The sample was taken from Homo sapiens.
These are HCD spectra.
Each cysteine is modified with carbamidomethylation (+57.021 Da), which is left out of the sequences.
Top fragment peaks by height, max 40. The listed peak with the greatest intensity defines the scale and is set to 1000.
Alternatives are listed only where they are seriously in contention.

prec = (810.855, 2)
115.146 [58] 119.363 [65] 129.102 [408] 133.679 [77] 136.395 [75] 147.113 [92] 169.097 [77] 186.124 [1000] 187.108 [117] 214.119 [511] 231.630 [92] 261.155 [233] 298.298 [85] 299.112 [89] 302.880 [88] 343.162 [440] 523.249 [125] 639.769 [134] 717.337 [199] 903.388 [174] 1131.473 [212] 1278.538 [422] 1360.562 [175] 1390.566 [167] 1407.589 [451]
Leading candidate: NVQ(+0.98)FNNGEHGFDNK
How sure: high, 99%
Alternatives: none
PTMs: deamidation on Q3
Elemental formula: C69H97N21O25
Theoretical neutral mass: 1619.6964 Da
Bonds covered: 8 of 13
Taxon: Homo sapiens
Observed mass: 1619.695 Da
Order taken from the database: N1-V2, G7-E8, H9-G10, F11-D12
Assigned peaks: y1+ (147.113) | y2+ (261.155) | y4+ (523.249) | y6+ (717.337) | y8+ (903.388) | y10+ (1131.473) | y11+ (1278.538) | y11++ (639.769) | y12+ (1407.589) | b2+ (214.119) | b3+ (343.162) | b12+ (1360.562) | y1-H2O+ (129.102) | y12-NH3+ (1390.566) | a2+ (186.124)